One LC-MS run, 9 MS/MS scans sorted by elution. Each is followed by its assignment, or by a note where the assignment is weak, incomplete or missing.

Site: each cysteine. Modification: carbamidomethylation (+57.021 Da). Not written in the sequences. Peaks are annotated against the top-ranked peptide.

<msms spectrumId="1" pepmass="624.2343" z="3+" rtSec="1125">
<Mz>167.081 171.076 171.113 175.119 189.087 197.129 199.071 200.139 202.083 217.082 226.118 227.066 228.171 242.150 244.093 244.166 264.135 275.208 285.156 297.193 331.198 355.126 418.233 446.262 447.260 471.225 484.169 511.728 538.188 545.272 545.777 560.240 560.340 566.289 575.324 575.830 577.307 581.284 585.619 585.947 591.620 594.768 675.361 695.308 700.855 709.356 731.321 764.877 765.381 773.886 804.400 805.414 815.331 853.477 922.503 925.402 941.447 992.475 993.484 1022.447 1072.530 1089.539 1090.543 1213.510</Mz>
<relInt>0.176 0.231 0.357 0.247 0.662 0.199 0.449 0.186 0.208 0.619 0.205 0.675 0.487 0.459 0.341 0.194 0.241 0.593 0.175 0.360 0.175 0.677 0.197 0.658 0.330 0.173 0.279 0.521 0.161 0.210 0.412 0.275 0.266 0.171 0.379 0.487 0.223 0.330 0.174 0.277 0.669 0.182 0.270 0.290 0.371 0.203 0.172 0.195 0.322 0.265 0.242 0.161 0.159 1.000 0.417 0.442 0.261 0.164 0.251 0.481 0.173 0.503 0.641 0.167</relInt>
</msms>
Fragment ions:
* 446.262 = y4
* 577.307 = y5 +M
* 217.082 = b2 +SE
* 331.198 = y3-H2O
* 199.071 = b2-H2O
* 189.087 = a2
Rank 1: SENSSTQS[Phospho]S[Phospho]PEMPTTK
Estimated confidence: less likely, 25%
Alternative assignments: SENSST[Phospho]QSS[Phospho]PEMPTTK (less likely, 5%); SENSS[Phospho]TQSS[Phospho]PEMPTTK (less likely, 5%); SENS[Phospho]STQSS[Phospho]PEMPTTK (less likely, 5%)
The site of the modification is ambiguous.

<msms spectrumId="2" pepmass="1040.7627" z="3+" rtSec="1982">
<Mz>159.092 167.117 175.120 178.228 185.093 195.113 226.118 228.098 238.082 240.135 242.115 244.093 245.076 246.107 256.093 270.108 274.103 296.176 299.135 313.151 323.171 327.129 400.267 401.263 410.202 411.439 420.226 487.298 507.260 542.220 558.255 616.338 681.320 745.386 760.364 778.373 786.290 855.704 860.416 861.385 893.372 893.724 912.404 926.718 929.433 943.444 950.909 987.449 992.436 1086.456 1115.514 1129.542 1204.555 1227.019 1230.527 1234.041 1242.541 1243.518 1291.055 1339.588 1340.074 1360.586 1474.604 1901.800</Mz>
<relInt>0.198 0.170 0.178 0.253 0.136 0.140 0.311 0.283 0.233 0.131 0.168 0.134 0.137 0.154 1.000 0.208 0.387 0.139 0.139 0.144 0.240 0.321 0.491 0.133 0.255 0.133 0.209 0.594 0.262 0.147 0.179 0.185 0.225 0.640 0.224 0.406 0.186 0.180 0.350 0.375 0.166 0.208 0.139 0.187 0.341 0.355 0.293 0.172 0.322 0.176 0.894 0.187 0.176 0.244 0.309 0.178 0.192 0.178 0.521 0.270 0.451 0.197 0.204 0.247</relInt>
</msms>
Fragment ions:
* 400.267 = y3 +PRK
* 487.298 = y4 +S
* 616.338 = y5 +E
* 745.386 = y6 +E
* 860.416 = y7 +D
* 1474.604 = y27 2+
* 274.103 = b3 +DGT
* 929.433 = y8-H3PO4
* 1115.514 = y9-H3PO4
* 558.255 = y9-H3PO4 2+
* 1230.527 = y10-H3PO4
* 950.909 = y17-H3PO4 2+
* 1086.456 = y20-H3PO4 2+
* 1242.541 = y23-H3PO4 2+
* 1291.055 = y24-H3PO4 2+
* 1339.588 = y25-H3PO4 2+
* 256.093 = b3-H2O
* 327.129 = b4-H2O
* 246.107 = a3
* 167.117 = int(PP-CO)
* 185.093 = int(SP)
* 195.113 = int(PP)
* 226.118 = int(PQ)
* 242.115 = int(SPG)
* 244.093 = int(QD)
* 245.076 = int(DE)
* 299.135 = int(PGSG)
* 313.151 = int(PQS)
* 323.171 = int(PPQ)
* 410.202 = int(PPQS)
* 420.226 = int(PPPQ)
* 542.220 = int(PGSGQD)
* 159.092 = Imm-W
Rank 1: DGTAPPPQSPSSPGSGQDEDWS[Phospho]DEESPRK
Estimated confidence: almost certain, 99%

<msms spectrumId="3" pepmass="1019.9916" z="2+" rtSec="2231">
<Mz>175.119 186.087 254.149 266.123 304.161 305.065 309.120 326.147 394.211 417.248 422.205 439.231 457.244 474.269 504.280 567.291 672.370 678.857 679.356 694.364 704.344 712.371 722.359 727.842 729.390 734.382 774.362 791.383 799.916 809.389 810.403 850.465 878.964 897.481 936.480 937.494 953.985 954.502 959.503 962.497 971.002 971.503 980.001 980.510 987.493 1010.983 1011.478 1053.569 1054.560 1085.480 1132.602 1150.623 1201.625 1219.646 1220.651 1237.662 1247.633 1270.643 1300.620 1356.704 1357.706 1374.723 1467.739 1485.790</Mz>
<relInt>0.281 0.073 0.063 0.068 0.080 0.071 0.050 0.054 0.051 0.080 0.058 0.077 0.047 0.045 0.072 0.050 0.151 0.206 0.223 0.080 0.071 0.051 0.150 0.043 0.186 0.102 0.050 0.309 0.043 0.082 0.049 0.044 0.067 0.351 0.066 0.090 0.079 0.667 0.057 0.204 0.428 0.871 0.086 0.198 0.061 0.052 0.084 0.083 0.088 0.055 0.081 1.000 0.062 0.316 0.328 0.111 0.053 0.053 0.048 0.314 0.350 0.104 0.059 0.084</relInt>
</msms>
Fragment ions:
* 175.119 = y1 +R
* 304.161 = y2 +E
* 417.248 = y3 +I
* 504.280 = y4 +S
* 672.370 = y6 +PA
* 729.390 = y7 +G
* 897.481 = y9 +PA
* 954.502 = y10 +G
* 1053.569 = y11 +V
* 1150.623 = y12 +P
* 727.842 = y14 2+ +HS[Phospho]
* 186.087 = b2 +GQ
* 457.244 = b5 +GTL
* 722.359 = b7 +QH
* 1085.480 = b10 +S[Phospho]PV
* 1132.602 = y12-H2O
* 1219.646 = y13-H3PO4
* 1356.704 = y14-H3PO4
* 678.857 = y14-H3PO4 2+
* 326.147 = b4-H2O
* 439.231 = b5-H2O
* 567.291 = b6-H2O
* 704.344 = b7-H2O
* 791.383 = b8-H3PO4
* 987.493 = b10-H3PO4
* 694.364 = a7
* 971.002 = parent-H3PO4 2+
* 1010.983 = parent-H2O 2+
* 1011.478 = parent-NH3 2+
* 254.149 = int(PVG)
* 266.123 = int(QH)
* 305.065 = int(HS[Phospho])
* 394.211 = int(PAGPA)
* 679.356 = y14-H3PO4 2+ iso1
* 971.503 = parent-H3PO4 2+ iso1
* 1220.651 = y13-H3PO4 iso1
* 1357.706 = y14-H3PO4 iso1
Rank 1: GQGTLQHS[Phospho]PVGPAGPASIER
Estimated confidence: almost certain, 99%

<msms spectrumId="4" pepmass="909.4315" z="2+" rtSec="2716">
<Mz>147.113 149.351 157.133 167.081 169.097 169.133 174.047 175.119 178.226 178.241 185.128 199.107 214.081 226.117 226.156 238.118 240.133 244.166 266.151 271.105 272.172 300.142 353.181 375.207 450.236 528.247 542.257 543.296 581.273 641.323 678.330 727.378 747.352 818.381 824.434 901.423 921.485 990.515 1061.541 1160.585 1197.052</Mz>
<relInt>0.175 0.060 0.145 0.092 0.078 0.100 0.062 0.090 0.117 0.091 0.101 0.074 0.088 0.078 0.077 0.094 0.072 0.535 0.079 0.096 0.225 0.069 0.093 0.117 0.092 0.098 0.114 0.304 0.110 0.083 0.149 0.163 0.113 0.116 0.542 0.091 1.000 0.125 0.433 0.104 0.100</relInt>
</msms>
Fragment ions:
* 147.113 = y1 +K
* 244.166 = y2 +P
* 375.207 = y3 +M
* 543.296 = y5 +PA
* 727.378 = y7 +PS
* 824.434 = y8 +P
* 921.485 = y9 +P
* 185.128 = b2 +AL
* 226.156 = y2-H2O
* 990.515 = y10-H3PO4
* 1061.541 = y11-H3PO4
* 542.257 = b7-H2O
* 641.323 = b8-H2O
* 157.133 = a2
* 169.097 = int(PA)
* 353.181 = int(PSPA)
* 450.236 = int(PPSPA)
* 581.273 = int(PPSPAM)
Rank 1: ALSSGGSVAS[Phospho]PPPSPAMPK
Estimated confidence: almost certain, 99%

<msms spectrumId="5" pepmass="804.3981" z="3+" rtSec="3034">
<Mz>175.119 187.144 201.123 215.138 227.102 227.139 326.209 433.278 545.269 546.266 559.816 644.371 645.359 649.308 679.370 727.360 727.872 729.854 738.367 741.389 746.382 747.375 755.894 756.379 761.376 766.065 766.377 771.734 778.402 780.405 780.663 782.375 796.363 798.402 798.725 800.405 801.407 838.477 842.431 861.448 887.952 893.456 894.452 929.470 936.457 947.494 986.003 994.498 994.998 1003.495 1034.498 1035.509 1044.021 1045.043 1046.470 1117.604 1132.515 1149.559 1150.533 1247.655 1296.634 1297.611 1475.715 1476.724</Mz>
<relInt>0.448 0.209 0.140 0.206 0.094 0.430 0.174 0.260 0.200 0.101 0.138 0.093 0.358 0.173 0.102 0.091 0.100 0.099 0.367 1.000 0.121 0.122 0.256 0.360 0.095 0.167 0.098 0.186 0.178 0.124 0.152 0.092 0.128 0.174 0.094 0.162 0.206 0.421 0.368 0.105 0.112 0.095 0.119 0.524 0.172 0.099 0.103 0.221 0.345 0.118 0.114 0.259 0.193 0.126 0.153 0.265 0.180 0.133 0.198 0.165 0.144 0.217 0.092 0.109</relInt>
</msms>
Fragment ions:
* 175.119 = y1 +R
* 545.269 = y5
* 741.389 = y7 +PV
* 842.431 = y8 +T
* 929.470 = y9 +S
* 1475.715 = y15
* 738.367 = y15 2+
* 1149.559 = y22 2+
* 227.139 = b2 +[Acetyl]-AL
* 326.209 = b3 +V
* 936.457 = b8
* 729.854 = y15-NH3 2+
* 894.452 = y18-H3PO4 2+
* 994.498 = y20-H3PO4 2+
* 838.477 = b8-H3PO4
* 771.734 = parent-H3PO4 3+
* 798.402 = parent-H2O 3+
* 798.725 = parent-NH3 3+
* 201.123 = int(VT)
* 994.998 = y20-H3PO4 2+ iso1
* 1476.724 = y15 iso1
Rank 1: [Acetyl]-ALVTVSRS[Phospho]PPASGHSTPVGPTDR
Estimated confidence: about even, 55%
Alternative assignments: [Acetyl]-ALVTVS[Phospho]RSPPASGHSTPVGPTDR (less likely, 30%); [Acetyl]-ALVT[Phospho]VSRSPPASGHSTPVGPTDR (less likely, 10%)
The site of the modification is ambiguous.

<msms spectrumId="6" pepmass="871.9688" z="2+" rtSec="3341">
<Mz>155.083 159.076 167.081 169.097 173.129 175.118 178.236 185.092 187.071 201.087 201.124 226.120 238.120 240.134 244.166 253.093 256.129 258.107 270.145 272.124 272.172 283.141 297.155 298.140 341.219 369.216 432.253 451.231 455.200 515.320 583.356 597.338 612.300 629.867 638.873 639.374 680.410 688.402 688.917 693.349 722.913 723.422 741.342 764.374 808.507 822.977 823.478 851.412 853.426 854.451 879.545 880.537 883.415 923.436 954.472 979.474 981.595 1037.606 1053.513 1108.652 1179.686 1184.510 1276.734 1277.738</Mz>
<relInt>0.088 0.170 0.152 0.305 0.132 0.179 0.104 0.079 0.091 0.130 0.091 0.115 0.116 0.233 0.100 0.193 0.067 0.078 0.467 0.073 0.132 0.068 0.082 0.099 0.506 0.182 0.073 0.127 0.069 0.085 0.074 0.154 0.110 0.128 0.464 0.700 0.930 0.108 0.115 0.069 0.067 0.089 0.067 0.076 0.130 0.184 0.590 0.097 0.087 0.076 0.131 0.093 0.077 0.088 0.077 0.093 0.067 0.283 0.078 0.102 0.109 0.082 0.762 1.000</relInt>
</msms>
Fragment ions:
* 175.118 = y1 +R
* 272.172 = y2 +P
* 583.356 = y5 +PTL
* 680.410 = y6 +P
* 808.507 = y7 +K
* 879.545 = y8 +A
* 1037.606 = y10 +GT
* 1108.652 = y11 +A
* 1179.686 = y12 +A
* 1276.734 = y13 +P
* 638.873 = y13 2+
* 688.402 = y14 2+ +V
* 201.124 = b2 +SL
* 629.867 = y13-H2O 2+
* 722.913 = y15-H3PO4 2+
* 270.145 = b3-H3PO4
* 369.216 = b4-H3PO4
* 173.129 = a2
* 822.977 = parent-H3PO4 2+
* 240.134 = int(PAA)
* 297.155 = int(PAAG)
* 639.374 = y13 2+ iso1
* 1277.738 = y13 iso1
Rank 1: SLS[Phospho]VPAAGTAKPPTLPR
Estimated confidence: highly likely, 95%
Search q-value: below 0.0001

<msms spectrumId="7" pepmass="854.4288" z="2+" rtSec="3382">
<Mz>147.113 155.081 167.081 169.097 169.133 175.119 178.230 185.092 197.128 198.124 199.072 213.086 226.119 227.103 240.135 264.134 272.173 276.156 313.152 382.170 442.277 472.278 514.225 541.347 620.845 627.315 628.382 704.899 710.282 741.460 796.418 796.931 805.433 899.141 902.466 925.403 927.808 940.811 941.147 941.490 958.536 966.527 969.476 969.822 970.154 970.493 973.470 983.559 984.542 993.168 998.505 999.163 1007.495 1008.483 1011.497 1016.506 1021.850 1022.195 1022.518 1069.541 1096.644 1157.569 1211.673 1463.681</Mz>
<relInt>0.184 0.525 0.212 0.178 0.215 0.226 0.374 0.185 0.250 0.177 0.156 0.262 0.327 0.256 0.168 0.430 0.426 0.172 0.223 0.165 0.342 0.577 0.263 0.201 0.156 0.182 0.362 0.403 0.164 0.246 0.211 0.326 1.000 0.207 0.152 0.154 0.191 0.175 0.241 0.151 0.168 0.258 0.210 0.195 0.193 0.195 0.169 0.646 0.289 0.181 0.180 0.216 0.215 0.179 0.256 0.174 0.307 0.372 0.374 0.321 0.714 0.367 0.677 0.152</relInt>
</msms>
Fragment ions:
* 175.119 = y1 +R
* 272.173 = y2 +P
* 442.277 = y4 +GL
* 541.347 = y5 +V
* 628.382 = y6 +S
* 741.460 = y7 +L
* 983.559 = y9 +QN
* 1096.644 = y10 +I
* 1211.673 = y11 +D
* 966.527 = y9-NH3
* 704.899 = y13-H3PO4 2+
* 514.225 = b5-H3PO4
* 627.315 = b6-H3PO4
* 805.433 = parent-H3PO4 2+
Rank 1: SNS[Phospho]KDIQNLSVGLPR
Estimated confidence: more likely than not, 75%
Alternative assignments: S[Phospho]NSKDIQNLSVGLPR (less likely, 25%)
The site of the modification is ambiguous.

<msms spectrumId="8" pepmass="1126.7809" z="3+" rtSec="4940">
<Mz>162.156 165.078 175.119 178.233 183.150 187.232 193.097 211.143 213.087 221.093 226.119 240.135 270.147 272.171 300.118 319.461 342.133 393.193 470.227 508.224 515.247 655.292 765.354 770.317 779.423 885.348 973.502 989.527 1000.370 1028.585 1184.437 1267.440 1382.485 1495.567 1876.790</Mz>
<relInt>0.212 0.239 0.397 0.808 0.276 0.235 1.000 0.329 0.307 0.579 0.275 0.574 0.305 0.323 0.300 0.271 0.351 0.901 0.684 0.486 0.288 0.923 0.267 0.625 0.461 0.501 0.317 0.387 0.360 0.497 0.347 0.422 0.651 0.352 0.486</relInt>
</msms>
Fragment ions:
* 175.119 = y1 +R
* 393.193 = y3 +MS
* 508.224 = y4 +D
* 655.292 = y5 +F
* 770.317 = y6 +D
* 885.348 = y7 +D
* 1000.370 = y8 +D
* 221.093 = b2 +GY
* 1184.437 = y10-H2O
* 193.097 = a2
* 342.133 = int(PDE)
* 470.227 = int(PDEK)
Rank 1: GYSS[Phospho]LDQS[Phospho]PDEKPLVALDTDSDDDFDMSR
Estimated confidence: less likely, 20%
Alternative assignments: GYS[Phospho]SLDQS[Phospho]PDEKPLVALDTDSDDDFDMSR (less likely, 15%); GYSSLDQS[Phospho]PDEKPLVALDTDS[Phospho]DDDFDMSR (less likely, 15%); GYSSLDQSPDEKPLVALDT[Phospho]DS[Phospho]DDDFDMSR (less likely, 10%)
The site of the modification is ambiguous.

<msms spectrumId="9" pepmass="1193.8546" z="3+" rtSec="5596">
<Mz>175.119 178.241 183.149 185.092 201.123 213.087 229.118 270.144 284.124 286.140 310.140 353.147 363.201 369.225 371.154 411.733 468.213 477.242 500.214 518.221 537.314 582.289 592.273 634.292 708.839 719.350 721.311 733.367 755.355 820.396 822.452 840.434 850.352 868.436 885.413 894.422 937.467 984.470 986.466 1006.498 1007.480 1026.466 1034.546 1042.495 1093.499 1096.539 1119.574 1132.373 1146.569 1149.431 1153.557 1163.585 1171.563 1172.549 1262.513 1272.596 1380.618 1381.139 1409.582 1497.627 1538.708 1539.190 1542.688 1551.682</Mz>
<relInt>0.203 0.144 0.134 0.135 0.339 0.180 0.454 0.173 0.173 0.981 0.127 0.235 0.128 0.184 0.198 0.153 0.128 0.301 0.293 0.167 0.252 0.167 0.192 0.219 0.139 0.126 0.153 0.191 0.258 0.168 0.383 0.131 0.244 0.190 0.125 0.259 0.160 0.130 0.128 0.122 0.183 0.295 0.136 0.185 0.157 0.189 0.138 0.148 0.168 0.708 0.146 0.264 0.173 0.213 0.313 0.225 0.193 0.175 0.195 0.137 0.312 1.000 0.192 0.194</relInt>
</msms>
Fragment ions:
* 175.119 = y1 +R
* 363.201 = y3 +TS
* 477.242 = y4 +N
* 592.273 = y5 +D
* 721.311 = y6 +E
* 850.352 = y7 +E
* 1132.373 = y9 +S[Phospho]D
* 229.118 = b2 +DL
* 286.140 = b3 +G
* 1149.431 = y10-H3PO4
* 1262.513 = y11-H3PO4
* 1409.582 = y12-H3PO4
* 201.123 = a2
* 310.140 = int(PPD)
* 371.154 = int(PDSA)
Rank 1: DLGLPPDSASTVLSSELESSSFIDS[Phospho]DEEDNTSR
Estimated confidence: highly likely, 90%
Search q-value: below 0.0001

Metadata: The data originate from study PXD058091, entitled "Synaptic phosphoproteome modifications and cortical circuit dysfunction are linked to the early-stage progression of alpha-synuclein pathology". The sample comes from Mus musculus. Sample conditions: strain: C57; material: sensorimotor cortex homogenate; treatment: monomeric alpha-synuclein (control); time: 3 months post-injection; extract: phosphopeptide enrichment (PolyMAC). The digesting enzyme was trypsin. Precursors were fragmented using HCD; instrument: Orbitrap Fusion Lumos.